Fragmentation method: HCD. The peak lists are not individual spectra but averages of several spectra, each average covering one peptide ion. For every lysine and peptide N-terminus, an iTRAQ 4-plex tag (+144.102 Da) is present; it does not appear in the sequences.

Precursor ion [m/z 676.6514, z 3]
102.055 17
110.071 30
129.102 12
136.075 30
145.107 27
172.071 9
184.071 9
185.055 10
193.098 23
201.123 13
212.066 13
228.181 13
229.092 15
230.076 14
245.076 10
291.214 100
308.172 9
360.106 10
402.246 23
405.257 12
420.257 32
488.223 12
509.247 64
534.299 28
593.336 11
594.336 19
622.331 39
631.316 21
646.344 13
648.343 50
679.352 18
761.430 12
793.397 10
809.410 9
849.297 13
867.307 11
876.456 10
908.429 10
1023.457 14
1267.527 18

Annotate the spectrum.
[(291.214, "y1"), (509.247, "b3"), (648.343, "y4"), (622.331, "b4"), (420.257, "y2"), (136.075, "Imm-Y"), (534.299, "y3"), (145.107, "tag ion"), (402.246, "y2-H2O"), (631.316, "y4-NH3"), (594.336, "a4"), (1267.527, "b10"), (679.352, "b5"), (102.055, "Imm-E"), (229.092, "internal NN"), (230.076, "internal ND"), (1023.457, "b8"), (761.430, "y5"), (245.076, "internal DE"), (360.106, "internal DDE"), (876.456, "y6"), (793.397, "b6"), (908.429, "b7"), (172.071, "internal GN"), (308.172, "b1")]

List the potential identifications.
YSNIGNDDEDINNEK
Estimated confidence: very strong, 99%
Other possibilities: none

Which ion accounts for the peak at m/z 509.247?
The peak at m/z 509.247 is b3: the first 3 residues (YSN), charge 1+.

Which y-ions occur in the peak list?
y1, y2, y3, y4, y5 and y6.

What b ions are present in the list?
b1, b3, b4, b5, b6, b7, b8 and b10.